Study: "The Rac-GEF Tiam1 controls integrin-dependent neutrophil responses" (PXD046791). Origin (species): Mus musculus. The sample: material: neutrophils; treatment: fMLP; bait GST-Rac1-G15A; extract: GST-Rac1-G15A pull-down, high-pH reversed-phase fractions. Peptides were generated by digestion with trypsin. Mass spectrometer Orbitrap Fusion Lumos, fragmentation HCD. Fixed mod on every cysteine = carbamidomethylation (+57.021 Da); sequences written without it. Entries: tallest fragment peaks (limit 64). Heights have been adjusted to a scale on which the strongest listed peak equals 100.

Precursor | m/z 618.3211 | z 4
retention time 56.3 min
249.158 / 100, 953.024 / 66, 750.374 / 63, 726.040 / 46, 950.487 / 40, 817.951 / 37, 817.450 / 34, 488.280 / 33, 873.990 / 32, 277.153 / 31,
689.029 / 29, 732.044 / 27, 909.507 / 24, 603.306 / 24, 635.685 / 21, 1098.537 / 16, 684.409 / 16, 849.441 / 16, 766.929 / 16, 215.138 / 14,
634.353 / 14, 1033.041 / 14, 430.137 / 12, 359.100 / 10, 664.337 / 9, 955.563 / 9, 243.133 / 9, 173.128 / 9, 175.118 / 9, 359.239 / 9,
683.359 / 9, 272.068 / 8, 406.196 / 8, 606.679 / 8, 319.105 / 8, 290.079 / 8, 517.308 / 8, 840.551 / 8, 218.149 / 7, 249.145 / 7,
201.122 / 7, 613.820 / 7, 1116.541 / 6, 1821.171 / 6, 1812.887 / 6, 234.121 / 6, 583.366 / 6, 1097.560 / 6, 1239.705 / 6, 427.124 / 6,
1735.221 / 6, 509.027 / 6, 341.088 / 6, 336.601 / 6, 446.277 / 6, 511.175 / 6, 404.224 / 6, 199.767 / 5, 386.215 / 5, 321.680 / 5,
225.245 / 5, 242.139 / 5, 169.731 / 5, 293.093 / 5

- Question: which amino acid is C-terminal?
  It is arginine (R).

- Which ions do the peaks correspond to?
  173.128 int. TV-28
175.118 y1
201.122 int. TV
215.138 int. LT
243.133 int. LE
249.158 a2
272.068 int. EC-18
277.153 b2
290.079 int. EC
319.105 int. CSA
359.239 y3
386.215 int. TQR
406.196 b3
488.280 y4
603.306 y5
606.679 y16^3
613.820 parent-18^4
635.685 y17^3
689.029 y18^3
732.044 y19^3
750.374 y6
766.929 y13^2
817.450 y14^2
817.951 y14^2+i
849.441 y7
873.990 y15^2
909.507 y16^2
950.487 y8
953.024 y17^2
1033.041 y18^2
1097.560 y19^2

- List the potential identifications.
  YLECSALTQRGLKTVFDEAIR
Confidence in the match: high, 99%